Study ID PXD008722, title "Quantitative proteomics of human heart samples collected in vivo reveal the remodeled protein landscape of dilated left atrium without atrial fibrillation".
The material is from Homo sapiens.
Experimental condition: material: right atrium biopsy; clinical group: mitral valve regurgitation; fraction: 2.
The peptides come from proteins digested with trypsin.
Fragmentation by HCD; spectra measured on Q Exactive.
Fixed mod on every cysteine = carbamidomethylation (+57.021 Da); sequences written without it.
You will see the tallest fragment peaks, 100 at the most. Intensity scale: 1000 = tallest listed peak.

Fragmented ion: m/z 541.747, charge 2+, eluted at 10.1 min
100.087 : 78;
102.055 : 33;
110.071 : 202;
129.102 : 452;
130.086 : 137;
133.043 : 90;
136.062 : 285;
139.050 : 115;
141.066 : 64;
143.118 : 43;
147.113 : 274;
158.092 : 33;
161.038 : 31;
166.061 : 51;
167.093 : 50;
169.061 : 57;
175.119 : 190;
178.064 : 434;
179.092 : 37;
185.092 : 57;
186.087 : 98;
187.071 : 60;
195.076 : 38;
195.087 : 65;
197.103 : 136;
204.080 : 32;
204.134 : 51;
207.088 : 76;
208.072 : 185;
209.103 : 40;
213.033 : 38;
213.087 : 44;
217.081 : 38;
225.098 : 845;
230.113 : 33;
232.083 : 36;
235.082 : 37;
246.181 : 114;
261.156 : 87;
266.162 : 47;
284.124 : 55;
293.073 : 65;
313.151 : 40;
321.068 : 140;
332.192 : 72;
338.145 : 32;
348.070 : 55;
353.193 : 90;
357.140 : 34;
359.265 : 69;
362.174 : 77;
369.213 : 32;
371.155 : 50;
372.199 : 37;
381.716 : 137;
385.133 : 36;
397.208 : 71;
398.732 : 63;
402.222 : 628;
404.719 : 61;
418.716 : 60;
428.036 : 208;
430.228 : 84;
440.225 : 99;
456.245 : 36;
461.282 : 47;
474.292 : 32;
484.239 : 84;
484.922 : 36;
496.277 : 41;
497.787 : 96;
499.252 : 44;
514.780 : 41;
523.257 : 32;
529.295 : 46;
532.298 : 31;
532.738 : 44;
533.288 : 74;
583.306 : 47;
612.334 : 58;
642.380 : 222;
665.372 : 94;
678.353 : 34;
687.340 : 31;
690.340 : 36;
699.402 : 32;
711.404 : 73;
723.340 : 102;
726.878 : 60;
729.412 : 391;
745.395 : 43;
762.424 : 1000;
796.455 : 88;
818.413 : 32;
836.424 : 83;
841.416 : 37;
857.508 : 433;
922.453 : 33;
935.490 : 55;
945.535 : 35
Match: CCPGFTGKR (0.98)
Modifications: only the fixed ones; Molecular formula: C44H71N15O13S2; Calculated monoisotopic mass: 1081.4797 Da; Backbone bonds with an ion: 5 of 8; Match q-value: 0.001; Source protein: EMILIN-3 (EMILIN3, Q9NT22); Residues: 120-128; Taxon: Homo sapiens; Precursor neutral mass: 1081.479 Da
Matched peaks:
- y7, 762.424
- y1, 175.119
- b2, 321.068
- y7^2+, 381.716
- y6, 665.372
- a1, 133.043
- a2, 293.073
- y4, 461.282
- parent-H2O^2+, 532.738
- y7-NH3, 745.395
- y1-NH3, 158.092
- y8, 922.453